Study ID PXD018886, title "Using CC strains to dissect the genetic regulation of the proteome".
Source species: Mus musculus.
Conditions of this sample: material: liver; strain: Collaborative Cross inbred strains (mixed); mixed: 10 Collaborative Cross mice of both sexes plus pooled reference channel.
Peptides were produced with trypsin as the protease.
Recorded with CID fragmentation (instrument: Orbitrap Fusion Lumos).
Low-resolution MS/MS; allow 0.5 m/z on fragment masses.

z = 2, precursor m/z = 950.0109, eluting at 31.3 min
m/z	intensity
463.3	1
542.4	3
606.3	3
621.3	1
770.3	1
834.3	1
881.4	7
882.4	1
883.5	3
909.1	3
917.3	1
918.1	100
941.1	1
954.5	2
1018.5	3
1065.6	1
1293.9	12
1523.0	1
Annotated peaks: 881.4 y6, 606.3 b3, 1018.5 b7, 463.3 y2, 834.3 b5, 1065.6 y8, 882.4 y6 isotope, 621.3 y4
Ranked matches:
1. (tmt)-M(ox)TQPMIAPYSASK(tmt) (very high, 99%)
PTMs: a TMT 6/10/11-plex tag on the N-terminus, oxidation on M1 and a TMT 6/10/11-plex tag on K13 | Calculated monoisotopic mass: 1898.0047 Da | Explained intensity: 13% | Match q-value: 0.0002 | Source protein: 11-beta-hydroxysteroid dehydrogenase 1 (Hsd11b1, P50172) | Residues: 175-187 | Species: Mus musculus